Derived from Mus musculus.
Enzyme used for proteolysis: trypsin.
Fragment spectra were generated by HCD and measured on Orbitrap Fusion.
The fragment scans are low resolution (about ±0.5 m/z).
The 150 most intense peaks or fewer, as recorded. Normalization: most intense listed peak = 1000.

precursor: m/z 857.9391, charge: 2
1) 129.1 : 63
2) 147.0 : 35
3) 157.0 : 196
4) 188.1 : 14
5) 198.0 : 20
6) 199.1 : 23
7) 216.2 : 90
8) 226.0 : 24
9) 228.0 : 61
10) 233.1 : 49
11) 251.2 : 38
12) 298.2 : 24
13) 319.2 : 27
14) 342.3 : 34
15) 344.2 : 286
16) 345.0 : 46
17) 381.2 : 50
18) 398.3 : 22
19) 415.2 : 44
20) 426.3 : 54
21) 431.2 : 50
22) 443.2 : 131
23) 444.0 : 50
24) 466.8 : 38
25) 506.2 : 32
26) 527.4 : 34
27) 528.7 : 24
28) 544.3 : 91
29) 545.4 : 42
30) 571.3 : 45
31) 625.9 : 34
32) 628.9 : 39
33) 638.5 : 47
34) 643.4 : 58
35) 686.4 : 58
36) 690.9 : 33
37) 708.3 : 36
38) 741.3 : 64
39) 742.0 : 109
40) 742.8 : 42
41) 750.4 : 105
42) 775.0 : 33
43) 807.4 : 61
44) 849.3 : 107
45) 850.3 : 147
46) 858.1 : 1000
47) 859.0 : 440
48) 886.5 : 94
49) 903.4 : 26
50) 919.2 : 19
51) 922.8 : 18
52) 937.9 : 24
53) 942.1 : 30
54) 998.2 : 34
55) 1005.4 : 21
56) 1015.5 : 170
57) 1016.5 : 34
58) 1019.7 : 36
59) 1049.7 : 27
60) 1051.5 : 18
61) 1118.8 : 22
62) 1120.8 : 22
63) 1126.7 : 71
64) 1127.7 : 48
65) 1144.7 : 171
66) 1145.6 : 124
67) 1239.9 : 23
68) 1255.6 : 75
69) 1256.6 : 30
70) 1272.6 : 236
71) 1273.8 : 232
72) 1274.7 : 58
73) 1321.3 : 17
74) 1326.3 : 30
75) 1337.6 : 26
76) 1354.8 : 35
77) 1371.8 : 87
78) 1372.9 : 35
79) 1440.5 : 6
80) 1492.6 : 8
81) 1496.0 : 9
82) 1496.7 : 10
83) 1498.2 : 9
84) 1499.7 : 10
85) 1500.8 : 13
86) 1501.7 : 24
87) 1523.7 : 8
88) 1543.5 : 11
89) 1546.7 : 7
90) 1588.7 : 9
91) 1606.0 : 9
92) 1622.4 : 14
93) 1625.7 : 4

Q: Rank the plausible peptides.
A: TNQVQEENEVLRQK
Estimated probability: 99%

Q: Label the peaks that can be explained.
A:
* 344.2 = b3
* 1272.6 = y10
* 1273.8 = y10+i
* 1144.7 = y9
* 1015.5 = y8
* 443.2 = b4
* 1145.6 = y9+i
* 849.3 = parent-H2O²⁺
* 750.4 = y12²⁺
* 886.5 = y7
* 544.3 = y4
* 216.2 = b2
* 1371.8 = y11
* 1255.6 = y10-NH3
* 129.1 = y1-H2O
* 807.4 = y13²⁺
* 686.4 = y11²⁺
* 643.4 = y5
* 426.3 = b4-NH3
* 444.0 = b4+i
* 431.2 = y3
* 571.3 = b5
* 415.2 = a4
* 545.4 = y4+i
* 1372.9 = y11+i
* 147.0 = y1
* 1354.8 = y11-NH3
* 1016.5 = y8+i
* 527.4 = y4-NH3
* 199.1 = b2-NH3
* 198.0 = b2-H2O
* 188.1 = a2
* 1499.7 = y12

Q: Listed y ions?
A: y1, y3, y4, y5, y7, y8, y9, y10, y11, y12 and y13.